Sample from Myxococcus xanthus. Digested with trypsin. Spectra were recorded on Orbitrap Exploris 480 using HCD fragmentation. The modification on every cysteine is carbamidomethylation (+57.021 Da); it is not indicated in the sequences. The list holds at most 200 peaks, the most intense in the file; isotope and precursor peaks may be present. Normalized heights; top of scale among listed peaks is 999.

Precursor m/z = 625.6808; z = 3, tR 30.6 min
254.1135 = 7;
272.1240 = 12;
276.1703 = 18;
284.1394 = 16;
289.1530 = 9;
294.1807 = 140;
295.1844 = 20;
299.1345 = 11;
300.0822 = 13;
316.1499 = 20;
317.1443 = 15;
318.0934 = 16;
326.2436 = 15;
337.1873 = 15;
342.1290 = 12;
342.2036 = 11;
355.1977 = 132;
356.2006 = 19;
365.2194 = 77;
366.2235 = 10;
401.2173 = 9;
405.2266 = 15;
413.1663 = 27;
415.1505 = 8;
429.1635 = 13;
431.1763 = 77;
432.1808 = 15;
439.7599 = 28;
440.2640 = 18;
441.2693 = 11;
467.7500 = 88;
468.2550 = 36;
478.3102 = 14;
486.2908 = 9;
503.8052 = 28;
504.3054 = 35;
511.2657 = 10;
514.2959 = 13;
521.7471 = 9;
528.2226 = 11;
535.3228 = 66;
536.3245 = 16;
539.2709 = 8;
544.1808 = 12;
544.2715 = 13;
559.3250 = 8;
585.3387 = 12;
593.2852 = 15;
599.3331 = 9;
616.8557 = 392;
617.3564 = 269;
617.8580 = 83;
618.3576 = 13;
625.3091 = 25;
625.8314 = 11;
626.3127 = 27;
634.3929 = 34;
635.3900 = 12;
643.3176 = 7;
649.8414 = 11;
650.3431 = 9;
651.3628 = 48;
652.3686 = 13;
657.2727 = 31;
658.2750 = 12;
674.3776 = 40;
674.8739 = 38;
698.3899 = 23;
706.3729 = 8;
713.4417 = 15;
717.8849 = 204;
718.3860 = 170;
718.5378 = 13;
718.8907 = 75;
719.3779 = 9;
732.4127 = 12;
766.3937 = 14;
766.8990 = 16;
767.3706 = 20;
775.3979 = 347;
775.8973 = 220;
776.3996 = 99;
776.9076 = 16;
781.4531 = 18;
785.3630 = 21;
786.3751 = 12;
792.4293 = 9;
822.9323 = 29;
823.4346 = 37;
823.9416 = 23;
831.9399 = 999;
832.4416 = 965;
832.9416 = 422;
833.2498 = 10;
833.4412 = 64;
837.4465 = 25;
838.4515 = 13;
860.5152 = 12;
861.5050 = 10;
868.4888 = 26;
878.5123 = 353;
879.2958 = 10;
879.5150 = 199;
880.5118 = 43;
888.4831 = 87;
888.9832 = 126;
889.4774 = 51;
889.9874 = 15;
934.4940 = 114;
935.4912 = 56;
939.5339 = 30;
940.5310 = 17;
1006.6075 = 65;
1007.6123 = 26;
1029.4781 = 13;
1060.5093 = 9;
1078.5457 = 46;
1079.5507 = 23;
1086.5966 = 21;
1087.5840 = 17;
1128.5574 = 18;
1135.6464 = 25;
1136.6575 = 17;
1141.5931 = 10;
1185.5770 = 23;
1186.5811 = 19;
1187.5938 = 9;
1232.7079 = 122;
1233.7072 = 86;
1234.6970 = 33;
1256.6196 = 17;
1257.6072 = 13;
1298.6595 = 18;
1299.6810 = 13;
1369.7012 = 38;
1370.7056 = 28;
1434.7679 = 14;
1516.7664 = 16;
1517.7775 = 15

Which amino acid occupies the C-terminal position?
Lysine (K)

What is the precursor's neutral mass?
By the relation M = (m/z − 1.00728) × 3, M is 1874.021 Da.

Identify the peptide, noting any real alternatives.
VILDSDPEKPFVGLAFK (prob. 99%)

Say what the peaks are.
294.1807  y2
365.2194  y3
535.3228  y5
634.3929  y6
781.4531  y7
878.5123  y8
439.7599  y8 2+
1006.6075  y9
503.8052  y9 2+
1135.6464  y10
1232.7079  y11
616.8557  y11 2+
1434.7679  y13
717.8849  y13 2+
775.3979  y14 2+
831.9399  y15 2+
888.4831  y16 2+
326.2436  b3
276.1703  y2-H2O
559.3250  y10-H2O 2+
766.3937  y14-H2O 2+
822.9323  y15-H2O 2+
823.4346  y15-NH3 2+
539.2709  b10-NH3 2+
300.0822  int(DSD-H2O)
316.1499  int(LDS)
318.0934  int(DSD)
337.1873  int(PEK-H2O)
342.1290  int(DPE)
342.2036  int(ILD)
355.1977  int(PEK)
401.2173  int(PFVG)
429.1635  int(SDPE)
431.1763  int(LDSD)
585.3387  int(PFVGLA)
698.3899  int(PEKPFV)
295.1844  y2 isotope
356.2006  int(PEK) isotope
366.2235  y3 isotope
432.1808  int(LDSD) isotope
440.2640  y8 2+ isotope
504.3054  y9 2+ isotope
536.3245  y5 isotope
617.3564  y11 2+ isotope
617.8580  y11 2+ 2nd isotope
618.3576  y11 2+ 3rd isotope
718.3860  y13 2+ isotope
718.8907  y13 2+ 2nd isotope
766.8990  y14-H2O 2+ isotope
775.8973  y14 2+ isotope
776.3996  y14 2+ 2nd isotope
776.9076  y14 2+ 3rd isotope
823.9416  y15-NH3 2+ isotope
832.4416  y15 2+ isotope
832.9416  y15 2+ 2nd isotope
833.4412  y15 2+ 3rd isotope
879.5150  y8 isotope
880.5118  y8 2nd isotope
888.9832  y16 2+ isotope
889.4774  y16 2+ 2nd isotope
1007.6123  y9 isotope
1136.6575  y10 isotope
1233.7072  y11 isotope
Likely co-fragmented peptide: ATGSPWFVMVR (2+, m/z 625.82): b4 317.1443, y3 405.2266, y5 651.3628, y6 837.4465, y7 934.4940, y9 1078.5457